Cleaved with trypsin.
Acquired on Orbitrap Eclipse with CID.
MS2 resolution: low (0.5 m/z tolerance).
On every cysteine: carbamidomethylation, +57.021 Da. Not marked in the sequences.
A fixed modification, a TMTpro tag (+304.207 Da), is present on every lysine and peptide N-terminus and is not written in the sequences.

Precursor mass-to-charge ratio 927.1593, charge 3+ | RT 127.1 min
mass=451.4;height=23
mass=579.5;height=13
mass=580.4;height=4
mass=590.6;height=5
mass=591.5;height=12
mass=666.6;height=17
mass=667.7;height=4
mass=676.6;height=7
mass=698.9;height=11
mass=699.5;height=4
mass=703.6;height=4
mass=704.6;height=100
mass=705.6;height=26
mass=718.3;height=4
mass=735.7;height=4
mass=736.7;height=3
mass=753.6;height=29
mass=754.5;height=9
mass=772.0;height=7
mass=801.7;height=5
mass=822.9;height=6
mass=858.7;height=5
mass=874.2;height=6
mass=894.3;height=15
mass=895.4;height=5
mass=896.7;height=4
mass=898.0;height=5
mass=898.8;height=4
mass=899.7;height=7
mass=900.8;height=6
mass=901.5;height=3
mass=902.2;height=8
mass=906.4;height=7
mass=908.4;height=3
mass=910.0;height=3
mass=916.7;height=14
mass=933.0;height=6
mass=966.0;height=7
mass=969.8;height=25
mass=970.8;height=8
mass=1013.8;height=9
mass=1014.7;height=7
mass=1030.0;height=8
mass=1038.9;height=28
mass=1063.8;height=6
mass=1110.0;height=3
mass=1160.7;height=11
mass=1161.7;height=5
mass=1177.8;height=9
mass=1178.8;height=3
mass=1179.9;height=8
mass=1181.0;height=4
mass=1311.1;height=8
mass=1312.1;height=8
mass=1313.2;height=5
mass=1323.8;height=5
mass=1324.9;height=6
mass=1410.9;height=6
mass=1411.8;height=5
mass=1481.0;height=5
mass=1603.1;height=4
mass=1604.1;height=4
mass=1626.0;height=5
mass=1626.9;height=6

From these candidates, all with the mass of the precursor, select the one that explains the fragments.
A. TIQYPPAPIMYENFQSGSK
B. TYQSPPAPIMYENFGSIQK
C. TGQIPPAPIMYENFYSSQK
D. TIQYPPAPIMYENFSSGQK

It is C, TGQIPPAPIMYENFYSSQK. Matching b and y ions: 1 for A, 3 for B, 18 for C and 2 for D.

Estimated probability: 99%
Assigned peaks:
451.4 y1
579.5 y2
580.4 y2 M+1
590.6 b9^2
591.5 b3
666.6 y3
667.7 y3 M+1
676.6 a4
704.6 b4
705.6 b4 M+1
753.6 y4
754.5 y4 M+1
801.7 b5
899.7 y5-NH3
916.7 y5
969.8 b7
970.8 b7 M+1
1038.9 y15^2
1063.8 y6
1160.7 y7-NH3
1161.7 y7-NH3 M+1
1177.8 y7
1179.9 b9
1181.0 b9 M+1
1603.1 b12
1604.1 b12 M+1